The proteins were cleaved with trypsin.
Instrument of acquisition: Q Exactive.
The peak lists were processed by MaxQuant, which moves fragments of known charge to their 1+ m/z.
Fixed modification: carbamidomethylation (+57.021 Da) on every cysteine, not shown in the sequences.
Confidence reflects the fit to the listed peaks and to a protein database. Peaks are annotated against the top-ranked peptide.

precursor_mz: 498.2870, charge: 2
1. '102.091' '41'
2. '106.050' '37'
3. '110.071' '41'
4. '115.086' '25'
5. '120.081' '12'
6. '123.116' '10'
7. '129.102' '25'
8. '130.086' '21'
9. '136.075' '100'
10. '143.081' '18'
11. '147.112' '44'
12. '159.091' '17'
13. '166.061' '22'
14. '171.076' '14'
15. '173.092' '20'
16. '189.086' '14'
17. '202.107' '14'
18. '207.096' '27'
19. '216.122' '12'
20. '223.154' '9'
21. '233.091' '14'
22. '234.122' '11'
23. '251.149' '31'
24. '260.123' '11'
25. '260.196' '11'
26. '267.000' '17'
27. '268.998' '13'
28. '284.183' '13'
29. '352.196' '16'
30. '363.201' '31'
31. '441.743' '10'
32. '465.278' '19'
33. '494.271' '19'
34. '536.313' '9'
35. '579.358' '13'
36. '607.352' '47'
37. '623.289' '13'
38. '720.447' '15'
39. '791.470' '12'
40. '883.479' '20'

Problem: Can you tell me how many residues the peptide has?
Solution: 8 amino acid residues.

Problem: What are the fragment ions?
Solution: y1 = 147.112, y2 = 260.196, y7++ = 441.743, b2 = 251.149, b5 = 623.289, y1-H2O = 129.102, y1-NH3 = 130.086, a2 = 223.154, imm(H) = 110.071, imm(W) = 159.091

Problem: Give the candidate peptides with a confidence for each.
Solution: IHADWIIK
Est. probability: 0.98

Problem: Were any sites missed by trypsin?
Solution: No missed sites.

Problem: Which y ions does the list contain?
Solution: y1, y2 and y7.

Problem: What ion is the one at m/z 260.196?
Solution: The peak at m/z 260.196 belongs to y2, i.e. the last 2 residues (IK), charge 1+.

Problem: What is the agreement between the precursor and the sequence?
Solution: Compared with the calculated m/z (498.2873), the error amounts to -0.6 ppm.